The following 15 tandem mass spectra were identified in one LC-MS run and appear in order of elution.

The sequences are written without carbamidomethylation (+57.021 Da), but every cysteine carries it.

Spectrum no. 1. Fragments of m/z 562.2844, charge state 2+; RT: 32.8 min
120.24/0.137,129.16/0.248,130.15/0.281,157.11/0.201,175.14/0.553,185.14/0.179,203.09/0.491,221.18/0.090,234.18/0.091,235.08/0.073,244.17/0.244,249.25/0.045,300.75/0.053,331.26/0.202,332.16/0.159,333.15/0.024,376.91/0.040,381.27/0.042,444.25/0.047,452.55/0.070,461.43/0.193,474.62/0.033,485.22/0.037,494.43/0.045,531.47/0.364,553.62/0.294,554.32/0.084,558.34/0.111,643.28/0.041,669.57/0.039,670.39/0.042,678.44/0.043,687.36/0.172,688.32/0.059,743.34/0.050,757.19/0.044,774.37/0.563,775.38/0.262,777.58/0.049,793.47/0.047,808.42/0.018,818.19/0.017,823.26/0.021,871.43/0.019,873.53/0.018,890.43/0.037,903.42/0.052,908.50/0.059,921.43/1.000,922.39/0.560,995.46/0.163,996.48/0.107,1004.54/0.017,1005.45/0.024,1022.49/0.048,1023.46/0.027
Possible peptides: {"TTFSENLSPK": "99%"}
Monoisotopic mass: 1122.5557 Da | Matched intensity: 66% | Bonds covered: 8 of 9 | Taxon: Mus musculus
Assigned peaks: 120.24 (imm. F), 129.16 (y1-18), 130.15 (y1-17), 175.14 (a2), 185.14 (b2-18), 203.09 (b2), 244.17 (y2), 331.26 (y3), 444.25 (y4), 461.43 (y8^2), 558.34 (y5), 670.39 (y6-17), 687.36 (y6), 688.32 (y6 iso1), 774.37 (y7), 793.47 (b7), 903.42 (y8-18), 921.43 (y8), 922.39 (y8 iso1), 1004.54 (y9-18), 1005.45 (y9-17), 1022.49 (y9), 1023.46 (y9 iso1)

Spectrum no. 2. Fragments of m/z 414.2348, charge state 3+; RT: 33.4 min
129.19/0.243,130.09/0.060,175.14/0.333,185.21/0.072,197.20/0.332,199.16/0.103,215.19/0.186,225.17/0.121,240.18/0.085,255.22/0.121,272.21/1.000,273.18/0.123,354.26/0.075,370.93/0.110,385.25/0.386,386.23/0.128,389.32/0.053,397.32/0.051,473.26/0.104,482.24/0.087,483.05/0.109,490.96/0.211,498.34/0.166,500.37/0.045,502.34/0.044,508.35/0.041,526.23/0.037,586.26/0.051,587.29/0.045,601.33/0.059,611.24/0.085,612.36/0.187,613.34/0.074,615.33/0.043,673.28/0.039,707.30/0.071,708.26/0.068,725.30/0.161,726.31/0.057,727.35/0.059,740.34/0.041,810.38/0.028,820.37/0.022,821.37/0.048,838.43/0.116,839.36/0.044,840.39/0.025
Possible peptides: {"ELEEKNILPR": "99%"}
Monoisotopic mass: 1239.6823 Da | Matched intensity: 63% | Bonds covered: 6 of 9 | Taxon: Mus musculus
Assigned peaks: 175.14 (y1), 215.19 (a2), 225.17 (b2-18), 255.22 (y2-17), 272.21 (y2), 354.26 (b3-18), 370.93 (y6^2), 385.25 (y3), 386.23 (y3 iso1), 473.26 (a4), 490.96 (y8-18^2), 498.34 (y4), 611.24 (b5-18), 612.36 (y5), 613.34 (y5 iso1), 725.30 (b6-18), 740.34 (y6), 838.43 (b7-18), 839.36 (b7-18 iso1)

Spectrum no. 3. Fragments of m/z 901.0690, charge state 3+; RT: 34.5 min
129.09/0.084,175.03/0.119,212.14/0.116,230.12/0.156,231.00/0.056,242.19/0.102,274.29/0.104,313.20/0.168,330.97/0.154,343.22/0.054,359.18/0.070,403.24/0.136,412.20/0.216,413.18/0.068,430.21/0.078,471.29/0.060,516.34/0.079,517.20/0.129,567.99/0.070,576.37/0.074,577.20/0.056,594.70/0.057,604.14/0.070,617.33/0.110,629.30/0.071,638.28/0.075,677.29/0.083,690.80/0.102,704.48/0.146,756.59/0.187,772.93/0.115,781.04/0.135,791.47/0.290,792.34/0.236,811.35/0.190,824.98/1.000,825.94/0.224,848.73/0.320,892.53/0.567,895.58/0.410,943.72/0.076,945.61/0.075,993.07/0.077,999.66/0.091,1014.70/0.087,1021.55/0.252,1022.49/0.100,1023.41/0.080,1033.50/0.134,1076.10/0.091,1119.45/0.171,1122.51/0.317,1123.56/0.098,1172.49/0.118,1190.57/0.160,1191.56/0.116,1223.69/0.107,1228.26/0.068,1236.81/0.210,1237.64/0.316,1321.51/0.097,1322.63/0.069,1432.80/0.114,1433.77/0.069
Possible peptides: {"ASAPGSSQNKDEAHMASSAEEAWSPR": "90%"}
Monoisotopic mass: 2700.1834 Da | Matched intensity: 32% | Bonds covered: 9 of 25 | Taxon: Mus musculus
Assigned peaks: 175.03 (y1), 212.14 (b3-18), 230.12 (b3), 359.18 (y3), 471.29 (b6), 690.80 (b14^2), 756.59 (b15^2 or y14-18^2), 824.98 (y23^3), 848.73 (y24^3), 945.61 (y8), 999.66 (y18-18^2), 1119.45 (y10), 1190.57 (y11), 1191.56 (y11 iso1), 1236.81 (y23^2), 1321.51 (y12), 1322.63 (y12 iso1)

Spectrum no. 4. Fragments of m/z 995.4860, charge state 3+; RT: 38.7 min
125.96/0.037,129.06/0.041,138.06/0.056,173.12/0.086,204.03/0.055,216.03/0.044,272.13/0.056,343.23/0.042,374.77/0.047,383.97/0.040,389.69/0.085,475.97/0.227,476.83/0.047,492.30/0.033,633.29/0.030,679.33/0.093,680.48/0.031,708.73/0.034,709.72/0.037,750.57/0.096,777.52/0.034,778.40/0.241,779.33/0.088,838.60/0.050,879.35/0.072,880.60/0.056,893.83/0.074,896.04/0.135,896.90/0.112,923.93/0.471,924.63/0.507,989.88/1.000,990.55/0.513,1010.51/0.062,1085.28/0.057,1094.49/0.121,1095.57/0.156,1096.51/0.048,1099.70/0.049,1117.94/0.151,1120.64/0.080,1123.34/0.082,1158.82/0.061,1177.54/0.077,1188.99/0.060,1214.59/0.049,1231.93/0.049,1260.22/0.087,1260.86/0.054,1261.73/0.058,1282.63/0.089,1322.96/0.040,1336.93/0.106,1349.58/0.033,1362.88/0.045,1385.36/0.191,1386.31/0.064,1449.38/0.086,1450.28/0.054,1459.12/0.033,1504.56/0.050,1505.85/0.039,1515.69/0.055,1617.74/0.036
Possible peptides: {"QSPPLAGREEEPGLGDSGIQSTPGSGHAPR": "90%"}
Monoisotopic mass: 2983.4384 Da | Matched intensity: 42% | Bonds covered: 9 of 29 | Taxon: Mus musculus
Assigned peaks: 216.03 (b2), 272.13 (y2), 343.23 (y3), 389.69 (y8^2), 778.40 (y8), 779.33 (y8 iso1), 838.60 (y18-18^2), 879.35 (y9), 880.60 (b18-18^2), 896.04 (y19^2), 923.93 (y28^3), 989.88 (parent-18^3), 1094.49 (y11), 1177.54 (b11-17), 1231.93 (y25^2), 1336.93 (y27^2), 1385.36 (y28^2)

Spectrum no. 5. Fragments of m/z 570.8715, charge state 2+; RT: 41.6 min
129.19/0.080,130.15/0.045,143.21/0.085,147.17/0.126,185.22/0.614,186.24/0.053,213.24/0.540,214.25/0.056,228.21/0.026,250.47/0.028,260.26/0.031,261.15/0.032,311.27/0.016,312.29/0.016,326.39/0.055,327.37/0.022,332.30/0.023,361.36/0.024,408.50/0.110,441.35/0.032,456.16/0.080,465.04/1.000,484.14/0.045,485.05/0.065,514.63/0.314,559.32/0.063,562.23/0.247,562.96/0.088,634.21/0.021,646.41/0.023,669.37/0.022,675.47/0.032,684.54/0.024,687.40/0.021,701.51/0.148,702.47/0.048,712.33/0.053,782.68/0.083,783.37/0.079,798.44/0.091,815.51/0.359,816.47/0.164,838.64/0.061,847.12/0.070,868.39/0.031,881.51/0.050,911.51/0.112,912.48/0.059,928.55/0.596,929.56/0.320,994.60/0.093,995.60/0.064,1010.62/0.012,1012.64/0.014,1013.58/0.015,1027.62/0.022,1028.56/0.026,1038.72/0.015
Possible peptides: {"VILKPKSLDK": "90%"}
Monoisotopic mass: 1139.7278 Da | Matched intensity: 67% | Bonds covered: 4 of 9 | Taxon: Mus musculus
Assigned peaks: 129.19 (y1-18), 147.17 (y1), 185.22 (a2), 213.24 (b2), 326.39 (b3), 408.50 (y7^2), 465.04 (y8^2), 669.37 (y6-18), 687.40 (y6), 798.44 (y7-17), 815.51 (y7), 816.47 (y7 iso1), 911.51 (y8-17), 912.48 (y8-17 iso1), 928.55 (y8), 929.56 (y8 iso1), 994.60 (b9), 995.60 (b9 iso1)

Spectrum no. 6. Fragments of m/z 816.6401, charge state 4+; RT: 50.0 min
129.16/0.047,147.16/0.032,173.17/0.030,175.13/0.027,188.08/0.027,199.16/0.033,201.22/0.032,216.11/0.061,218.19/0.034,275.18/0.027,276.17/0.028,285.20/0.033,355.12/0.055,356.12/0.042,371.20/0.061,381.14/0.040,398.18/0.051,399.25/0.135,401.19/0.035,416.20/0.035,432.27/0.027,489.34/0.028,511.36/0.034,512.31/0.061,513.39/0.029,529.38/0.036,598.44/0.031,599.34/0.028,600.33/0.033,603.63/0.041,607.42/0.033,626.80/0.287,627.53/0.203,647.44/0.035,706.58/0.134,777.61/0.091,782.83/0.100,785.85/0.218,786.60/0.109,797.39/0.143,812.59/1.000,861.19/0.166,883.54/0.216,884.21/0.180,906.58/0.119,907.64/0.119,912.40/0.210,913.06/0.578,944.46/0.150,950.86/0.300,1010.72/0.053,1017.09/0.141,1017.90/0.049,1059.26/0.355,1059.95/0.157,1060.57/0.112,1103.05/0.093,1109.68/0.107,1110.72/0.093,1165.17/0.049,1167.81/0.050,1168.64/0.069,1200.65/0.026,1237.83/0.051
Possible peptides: {"QSSLLSSSGAQTPGAHHFMAEYLKQEESSR": "90%"}
Monoisotopic mass: 3262.5313 Da | Matched intensity: 32% | Bonds covered: 12 of 29 | Taxon: Mus musculus
Assigned peaks: 175.13 (y1), 188.08 (a2), 199.16 (b2-17), 216.11 (b2), 275.18 (a3), 285.20 (b3-18), 398.18 (b4-18), 399.25 (b4-17), 416.20 (b4), 432.27 (y7^2), 511.36 (b5-18), 512.31 (b5-17), 529.38 (b5), 607.42 (y5), 706.58 (y18^3), 782.83 (y20^3), 883.54 (y24^3), 906.58 (y25-18^3), 912.40 (y25^3), 944.46 (y26-18^3 or y26-17^3), 1010.72 (y17^2), 1017.09 (y28^3), 1059.26 (y18^2), 1109.68 (y19^2), 1237.83 (y22^2)

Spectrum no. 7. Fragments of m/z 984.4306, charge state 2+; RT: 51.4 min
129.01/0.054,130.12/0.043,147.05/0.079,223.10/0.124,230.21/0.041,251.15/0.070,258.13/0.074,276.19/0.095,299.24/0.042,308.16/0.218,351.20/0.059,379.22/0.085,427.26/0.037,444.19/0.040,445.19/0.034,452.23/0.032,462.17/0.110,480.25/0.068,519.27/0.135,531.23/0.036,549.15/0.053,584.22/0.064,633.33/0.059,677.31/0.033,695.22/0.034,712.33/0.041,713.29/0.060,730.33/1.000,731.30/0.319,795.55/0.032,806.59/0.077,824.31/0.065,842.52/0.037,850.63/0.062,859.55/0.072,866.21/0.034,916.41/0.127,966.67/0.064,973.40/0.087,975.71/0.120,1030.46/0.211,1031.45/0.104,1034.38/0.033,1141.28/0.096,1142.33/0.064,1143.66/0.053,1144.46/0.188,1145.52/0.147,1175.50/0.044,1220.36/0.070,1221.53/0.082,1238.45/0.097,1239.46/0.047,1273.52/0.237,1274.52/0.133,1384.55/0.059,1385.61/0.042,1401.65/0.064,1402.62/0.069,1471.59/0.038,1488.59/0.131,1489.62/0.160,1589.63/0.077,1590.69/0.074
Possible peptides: {"SYGATSQENGGWPNGWEK": "99%"}
Monoisotopic mass: 1966.8446 Da | Matched intensity: 87% | Bonds covered: 15 of 17 | Taxon: Mus musculus
Assigned peaks: 129.01 (y1-18), 147.05 (y1), 223.10 (a2), 251.15 (b2), 258.13 (y2-18), 276.19 (y2), 308.16 (b3), 351.20 (a4), 379.22 (b4), 444.19 (y3-18), 452.23 (a5), 462.17 (y3 or b5-18), 480.25 (b5), 519.27 (y4), 549.15 (b6-18), 633.33 (y5), 677.31 (b7-18), 695.22 (b7), 712.33 (y6-18), 713.29 (y6-17), 730.33 (y6), 731.30 (y6 iso1), 795.55 (y14^2), 824.31 (b8), 859.55 (y16^2), 916.41 (y7), 973.40 (y8), 975.71 (parent-18^2), 1030.46 (y9), 1031.45 (y9 iso1), 1034.38 (b11-18), 1144.46 (y10), 1145.52 (y10 iso1), 1220.36 (b12-18), 1221.53 (b12-17), 1238.45 (b12), 1239.46 (b12 iso1), 1273.52 (y11), 1274.52 (y11 iso1), 1384.55 (y12-17), 1385.61 (y12-17 iso1), 1401.65 (y12), 1402.62 (y12 iso1), 1471.59 (y13-17), 1488.59 (y13), 1489.62 (b15-17), 1589.63 (y14), 1590.69 (y14 iso1)

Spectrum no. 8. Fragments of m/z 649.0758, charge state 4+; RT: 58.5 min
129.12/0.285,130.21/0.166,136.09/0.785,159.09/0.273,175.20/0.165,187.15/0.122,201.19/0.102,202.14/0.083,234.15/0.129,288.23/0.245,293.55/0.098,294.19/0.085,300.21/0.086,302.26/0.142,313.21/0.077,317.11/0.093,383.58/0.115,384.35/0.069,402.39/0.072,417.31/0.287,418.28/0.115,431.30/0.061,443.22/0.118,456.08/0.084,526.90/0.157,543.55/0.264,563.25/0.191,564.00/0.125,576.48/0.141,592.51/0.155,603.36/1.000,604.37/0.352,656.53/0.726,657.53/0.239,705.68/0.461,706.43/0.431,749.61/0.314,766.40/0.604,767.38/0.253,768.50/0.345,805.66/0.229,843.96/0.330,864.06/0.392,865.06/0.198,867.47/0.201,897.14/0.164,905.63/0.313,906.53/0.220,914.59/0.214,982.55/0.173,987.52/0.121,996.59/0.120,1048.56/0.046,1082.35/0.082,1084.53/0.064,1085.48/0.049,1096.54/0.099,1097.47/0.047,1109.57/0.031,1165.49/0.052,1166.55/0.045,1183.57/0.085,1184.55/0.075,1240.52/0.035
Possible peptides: {"KVIDANQREAWVSNDTYWELR": "99%"}
Monoisotopic mass: 2592.2721 Da | Matched intensity: 60% | Bonds covered: 11 of 20 | Taxon: Mus musculus
Assigned peaks: 136.09 (imm. Y), 159.09 (imm. W), 175.20 (y1), 288.23 (y2), 302.26 (y4^2), 313.21 (a3), 417.31 (y3), 563.25 (b10^2), 576.48 (b15^3), 592.51 (y9^2), 603.36 (y4), 604.37 (y4 iso1), 656.53 (b11^2), 705.68 (b12^2), 749.61 (b13^2), 766.40 (y5), 767.38 (y5 iso1), 864.06 (b15^2), 867.47 (y6), 905.63 (b16-18^2), 914.59 (b16^2), 982.55 (y7), 1096.54 (y8), 1097.47 (y8 iso1), 1165.49 (y9-18), 1183.57 (y9), 1184.55 (y9 iso1)

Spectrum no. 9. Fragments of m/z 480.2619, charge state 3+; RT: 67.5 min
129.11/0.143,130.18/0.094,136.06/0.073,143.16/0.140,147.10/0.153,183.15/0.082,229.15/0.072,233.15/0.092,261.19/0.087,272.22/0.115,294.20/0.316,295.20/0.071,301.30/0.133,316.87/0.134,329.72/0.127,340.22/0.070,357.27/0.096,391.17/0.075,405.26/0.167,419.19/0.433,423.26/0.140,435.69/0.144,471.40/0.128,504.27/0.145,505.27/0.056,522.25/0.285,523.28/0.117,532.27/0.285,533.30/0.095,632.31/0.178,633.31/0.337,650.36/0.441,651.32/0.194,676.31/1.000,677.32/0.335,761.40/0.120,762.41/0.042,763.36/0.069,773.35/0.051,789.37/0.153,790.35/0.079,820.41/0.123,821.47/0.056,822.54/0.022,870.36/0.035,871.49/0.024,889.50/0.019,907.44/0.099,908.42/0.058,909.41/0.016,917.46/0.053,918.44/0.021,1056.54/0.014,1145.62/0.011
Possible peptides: {"RDFLSGIQVEFK": "99%"}
Monoisotopic mass: 1437.7616 Da | Matched intensity: 72% | Bonds covered: 10 of 11 | Taxon: Mus musculus
Assigned peaks: 129.11 (a1 or y1-18), 147.10 (y1), 272.22 (b2), 294.20 (y2), 329.72 (b6-18^2), 391.17 (a3), 405.26 (y3-18), 419.19 (b3), 423.26 (y3), 504.27 (y4-18 or a4), 522.25 (y4), 523.28 (y4 iso1), 532.27 (b4), 533.30 (b4 iso1), 632.31 (y5-18), 650.36 (y5), 651.32 (y5 iso1), 676.31 (b6), 677.32 (b6 iso1), 763.36 (y6), 789.37 (b7), 790.35 (b7 iso1), 820.41 (y7), 821.47 (y7 iso1), 889.50 (y8-18), 907.44 (y8), 908.42 (y8 iso1), 917.46 (b8), 918.44 (b8 iso1), 1145.62 (b10)

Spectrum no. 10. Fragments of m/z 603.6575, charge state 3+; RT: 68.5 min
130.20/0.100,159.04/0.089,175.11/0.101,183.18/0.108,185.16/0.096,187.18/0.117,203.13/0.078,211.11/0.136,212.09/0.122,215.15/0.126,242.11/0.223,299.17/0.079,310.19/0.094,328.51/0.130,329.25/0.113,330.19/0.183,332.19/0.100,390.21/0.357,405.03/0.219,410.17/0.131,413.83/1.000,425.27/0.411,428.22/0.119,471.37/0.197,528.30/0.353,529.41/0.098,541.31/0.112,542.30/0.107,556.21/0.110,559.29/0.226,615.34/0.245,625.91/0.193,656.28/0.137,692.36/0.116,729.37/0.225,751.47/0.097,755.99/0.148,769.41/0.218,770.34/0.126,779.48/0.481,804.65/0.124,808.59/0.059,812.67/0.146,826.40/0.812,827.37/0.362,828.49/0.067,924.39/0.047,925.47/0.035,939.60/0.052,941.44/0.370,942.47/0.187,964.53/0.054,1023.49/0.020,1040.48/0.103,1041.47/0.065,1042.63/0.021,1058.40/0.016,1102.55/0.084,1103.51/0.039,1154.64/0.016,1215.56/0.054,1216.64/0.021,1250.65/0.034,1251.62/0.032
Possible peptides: {"LQSVMPLVDPNSPVNAK": "99%"}
Monoisotopic mass: 1807.9502 Da | Matched intensity: 57% | Bonds covered: 12 of 16 | Taxon: Mus musculus
Assigned peaks: 242.11 (b2), 329.25 (b3), 332.19 (y3), 410.17 (b4-18), 413.83 (y8^2), 428.22 (b4), 471.37 (y9^2), 528.30 (y5), 529.41 (y5 iso1), 559.29 (b5), 615.34 (y6), 625.91 (y12^2), 656.28 (b6), 729.37 (y7), 751.47 (b7-18), 769.41 (b7), 770.34 (b7 iso1), 826.40 (y8), 827.37 (y8 iso1), 924.39 (y9-17), 925.47 (y9-17 iso1), 941.44 (y9), 942.47 (y9 iso1), 1023.49 (y10-17), 1040.48 (y10), 1041.47 (y10 iso1), 1250.65 (y12), 1251.62 (y12 iso1)

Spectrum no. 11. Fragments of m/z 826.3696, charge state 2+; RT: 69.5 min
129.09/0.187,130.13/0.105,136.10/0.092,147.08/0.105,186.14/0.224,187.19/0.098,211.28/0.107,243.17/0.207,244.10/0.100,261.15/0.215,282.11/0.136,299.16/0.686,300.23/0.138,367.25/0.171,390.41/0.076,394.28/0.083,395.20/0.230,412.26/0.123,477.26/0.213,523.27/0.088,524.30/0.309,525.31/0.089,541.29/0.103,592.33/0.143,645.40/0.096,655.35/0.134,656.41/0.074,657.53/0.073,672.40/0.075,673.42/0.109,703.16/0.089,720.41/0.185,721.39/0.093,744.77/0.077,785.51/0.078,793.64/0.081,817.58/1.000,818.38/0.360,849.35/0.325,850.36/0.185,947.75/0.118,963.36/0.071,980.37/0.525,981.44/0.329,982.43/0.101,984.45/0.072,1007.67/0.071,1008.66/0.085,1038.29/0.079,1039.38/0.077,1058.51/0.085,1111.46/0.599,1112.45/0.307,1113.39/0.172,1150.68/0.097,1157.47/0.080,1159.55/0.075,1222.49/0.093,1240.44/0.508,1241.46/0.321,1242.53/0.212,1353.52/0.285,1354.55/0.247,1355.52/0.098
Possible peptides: {"QGLLEMMEQDSENK": "99%"}
Monoisotopic mass: 1650.7229 Da | Matched intensity: 74% | Bonds covered: 11 of 13 | Taxon: Mus musculus
Assigned peaks: 129.09 (y1-18), 147.08 (y1), 186.14 (b2), 243.17 (y2-18), 261.15 (y2), 282.11 (b3-17), 299.16 (b3), 394.28 (b4-18), 395.20 (b4-17), 412.26 (b4), 477.26 (y4), 523.27 (b5-18), 524.30 (b5-17), 525.31 (b5-17 iso1), 541.29 (b5), 592.33 (y5), 655.35 (b6-17), 656.41 (b6-17 iso1), 672.40 (b6), 720.41 (y6), 721.39 (y6 iso1), 785.51 (b7-18), 817.58 (parent-18^2), 849.35 (y7), 850.36 (y7 iso1), 963.36 (y8-17), 980.37 (y8), 981.44 (y8 iso1), 1111.46 (y9), 1112.45 (y9 iso1), 1157.47 (b10-18), 1222.49 (y10-18), 1240.44 (y10), 1241.46 (y10 iso1), 1353.52 (y11), 1354.55 (y11 iso1)

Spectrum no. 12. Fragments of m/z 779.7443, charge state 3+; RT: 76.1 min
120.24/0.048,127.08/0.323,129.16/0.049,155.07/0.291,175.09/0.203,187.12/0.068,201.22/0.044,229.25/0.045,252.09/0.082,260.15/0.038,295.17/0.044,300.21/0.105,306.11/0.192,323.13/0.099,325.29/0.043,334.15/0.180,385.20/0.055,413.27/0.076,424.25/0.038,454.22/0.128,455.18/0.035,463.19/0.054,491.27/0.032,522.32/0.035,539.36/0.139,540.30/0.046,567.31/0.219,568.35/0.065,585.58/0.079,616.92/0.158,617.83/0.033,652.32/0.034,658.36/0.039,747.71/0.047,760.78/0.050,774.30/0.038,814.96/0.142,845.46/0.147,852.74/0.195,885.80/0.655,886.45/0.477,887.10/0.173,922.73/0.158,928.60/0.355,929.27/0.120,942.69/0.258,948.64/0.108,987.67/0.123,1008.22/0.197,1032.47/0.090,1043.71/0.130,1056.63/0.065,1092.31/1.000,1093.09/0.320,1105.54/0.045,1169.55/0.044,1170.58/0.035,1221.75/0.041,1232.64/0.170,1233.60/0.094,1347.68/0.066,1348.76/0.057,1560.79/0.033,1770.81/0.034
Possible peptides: {"GPPAMLPINVDPDSKPGEYVLK": "99%"}
Monoisotopic mass: 2336.2086 Da | Matched intensity: 52% | Bonds covered: 11 of 21 | Taxon: Mus musculus
Assigned peaks: 127.08 (a2), 129.16 (y1-18), 155.07 (b2), 252.09 (b3), 260.15 (y2), 295.17 (a4), 323.13 (b4), 454.22 (b5), 455.18 (b5 iso1), 522.32 (y4), 539.36 (a6), 567.31 (b6), 616.92 (y11^2), 760.78 (y21^3), 885.80 (y16^2), 942.69 (y17^2), 1008.22 (y18^2), 1043.71 (y19^2), 1092.31 (y20^2), 1105.54 (b11), 1232.64 (y11), 1233.60 (y11 iso1), 1347.68 (y12), 1348.76 (y12 iso1), 1560.79 (y14), 1770.81 (y16)

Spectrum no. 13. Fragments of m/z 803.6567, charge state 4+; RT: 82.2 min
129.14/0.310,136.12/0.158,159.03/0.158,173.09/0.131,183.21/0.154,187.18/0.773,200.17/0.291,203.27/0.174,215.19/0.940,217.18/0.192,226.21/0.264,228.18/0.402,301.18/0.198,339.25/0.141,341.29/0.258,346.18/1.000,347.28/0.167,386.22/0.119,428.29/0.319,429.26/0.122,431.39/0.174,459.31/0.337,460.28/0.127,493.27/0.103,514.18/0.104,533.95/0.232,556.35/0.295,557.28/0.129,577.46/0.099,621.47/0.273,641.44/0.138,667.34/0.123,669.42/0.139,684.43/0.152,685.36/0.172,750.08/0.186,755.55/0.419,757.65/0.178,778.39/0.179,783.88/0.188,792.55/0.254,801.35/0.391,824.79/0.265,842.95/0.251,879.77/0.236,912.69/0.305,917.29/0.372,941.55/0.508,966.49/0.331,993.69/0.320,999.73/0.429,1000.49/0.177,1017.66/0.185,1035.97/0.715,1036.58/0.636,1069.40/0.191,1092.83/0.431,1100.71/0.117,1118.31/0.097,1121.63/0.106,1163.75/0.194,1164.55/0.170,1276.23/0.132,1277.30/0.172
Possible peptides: {"TLMIPGPQLKPWEEYEETQGEAQKPQLA": "90%"}
Monoisotopic mass: 3210.5907 Da | Matched intensity: 32% | Bonds covered: 8 of 27 | Taxon: Mus musculus
Assigned peaks: 136.12 (imm. Y), 159.03 (imm. W), 187.18 (a2), 203.27 (y2), 215.19 (b2), 346.18 (b3), 428.29 (y4), 429.26 (y4 iso1), 459.31 (b4), 460.28 (b4 iso1), 556.35 (y5 or b5), 684.43 (y6), 755.55 (y7), 941.55 (y9)

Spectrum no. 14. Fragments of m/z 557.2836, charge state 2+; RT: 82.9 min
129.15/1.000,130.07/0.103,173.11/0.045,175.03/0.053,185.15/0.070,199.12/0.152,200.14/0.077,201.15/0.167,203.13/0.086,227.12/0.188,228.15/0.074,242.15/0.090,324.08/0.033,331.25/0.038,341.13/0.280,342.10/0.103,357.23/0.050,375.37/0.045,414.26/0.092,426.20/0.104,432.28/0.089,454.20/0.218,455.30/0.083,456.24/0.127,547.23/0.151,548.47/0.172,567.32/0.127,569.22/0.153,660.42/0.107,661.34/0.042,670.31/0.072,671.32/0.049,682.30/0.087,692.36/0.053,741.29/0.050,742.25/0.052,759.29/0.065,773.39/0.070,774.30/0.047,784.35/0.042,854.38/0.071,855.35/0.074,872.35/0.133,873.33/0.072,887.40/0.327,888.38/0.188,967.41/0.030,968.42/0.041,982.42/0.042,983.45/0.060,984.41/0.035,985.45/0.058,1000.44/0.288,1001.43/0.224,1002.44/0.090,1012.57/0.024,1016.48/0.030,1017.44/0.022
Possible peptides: {"AGAMTDVHRR": "98%"}
Monoisotopic mass: 1112.5509 Da | Matched intensity: 29% | Bonds covered: 4 of 9 | Taxon: Mus musculus
Assigned peaks: 129.15 (b2), 175.03 (y1), 414.26 (b5-18), 432.28 (b5), 547.23 (b6), 548.47 (parent-18^2), 567.32 (y4), 682.30 (y5), 967.41 (y8-18), 968.42 (y8-17), 985.45 (y8)

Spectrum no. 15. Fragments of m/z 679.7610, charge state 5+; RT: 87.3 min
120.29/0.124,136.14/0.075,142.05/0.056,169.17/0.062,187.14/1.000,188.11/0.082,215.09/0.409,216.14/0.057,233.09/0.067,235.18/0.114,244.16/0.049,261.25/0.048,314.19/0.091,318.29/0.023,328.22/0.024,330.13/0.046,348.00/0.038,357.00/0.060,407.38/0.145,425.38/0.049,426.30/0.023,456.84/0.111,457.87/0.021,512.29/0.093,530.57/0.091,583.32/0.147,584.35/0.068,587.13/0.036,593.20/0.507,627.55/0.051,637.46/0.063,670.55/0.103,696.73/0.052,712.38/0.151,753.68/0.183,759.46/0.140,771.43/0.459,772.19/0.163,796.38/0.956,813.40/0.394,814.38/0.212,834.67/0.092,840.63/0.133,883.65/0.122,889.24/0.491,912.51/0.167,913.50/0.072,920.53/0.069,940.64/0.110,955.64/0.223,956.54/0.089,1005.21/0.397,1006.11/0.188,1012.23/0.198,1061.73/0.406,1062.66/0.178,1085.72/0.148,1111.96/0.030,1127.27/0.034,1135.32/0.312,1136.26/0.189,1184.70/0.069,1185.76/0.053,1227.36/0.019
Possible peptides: {"DVVANLTQREIDRQEVINELFVTEASHLR": "90%"}
Monoisotopic mass: 3393.7641 Da | Matched intensity: 42% | Bonds covered: 11 of 28 | Taxon: Mus musculus
Assigned peaks: 187.14 (a2), 215.09 (b2), 314.19 (b3), 407.38 (y7^2), 425.38 (y3), 456.84 (y8^2), 512.29 (y4), 530.57 (y9^2), 583.32 (y5), 712.38 (y6), 796.38 (y7-17), 813.40 (y7), 912.51 (y8), 913.50 (y8 iso1), 1012.23 (y17-18^2), 1111.96 (b19^2), 1135.32 (y19^2)

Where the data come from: Source species: Mus musculus. The sample: strain: Swiss; material: brain synaptic membrane fraction; time: postnatal day 15; extract: immunoprecipitation, on-bead tryptic digest. Digest: trypsin. MS instrument: Orbitrap Fusion Lumos | fragmentation: HCD. Fragment tolerance: 0.5 m/z.